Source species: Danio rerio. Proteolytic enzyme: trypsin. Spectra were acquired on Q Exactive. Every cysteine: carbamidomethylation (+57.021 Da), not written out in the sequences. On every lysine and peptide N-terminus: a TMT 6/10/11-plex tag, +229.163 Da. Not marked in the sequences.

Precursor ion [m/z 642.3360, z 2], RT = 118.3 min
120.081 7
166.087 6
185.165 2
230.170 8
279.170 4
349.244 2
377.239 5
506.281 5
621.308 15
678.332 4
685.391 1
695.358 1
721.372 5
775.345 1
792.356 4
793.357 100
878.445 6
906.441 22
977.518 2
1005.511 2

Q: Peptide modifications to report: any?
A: Negative.

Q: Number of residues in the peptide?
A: 9 residues long.

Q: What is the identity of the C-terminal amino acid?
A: The residue is phenylalanine (F).

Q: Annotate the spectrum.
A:
* 120.081 = imm F
* 166.087 = y1
* 230.170 = cleaved tag
* 279.170 = y2
* 349.244 = a1
* 377.239 = b1
* 506.281 = b2
* 621.308 = b3
* 678.332 = b4
* 775.345 = b5-H2O
* 793.357 = b5
* 878.445 = a6
* 906.441 = b6
* 977.518 = a7
* 1005.511 = b7

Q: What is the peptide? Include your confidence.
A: FEDGDLVLF
Assignment confidence: confident
Lower-ranked matches: nothing close

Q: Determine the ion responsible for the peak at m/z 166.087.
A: m/z 166.087 corresponds to y1, i.e. the last residue (F), charge 1+.

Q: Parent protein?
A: Glutathione S-transferase (gstp1.2, Q9DDU5), residues 56 to 64.

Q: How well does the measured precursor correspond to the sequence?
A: The calculated m/z equals 642.3397; accordingly, the error equals -5.7 ppm.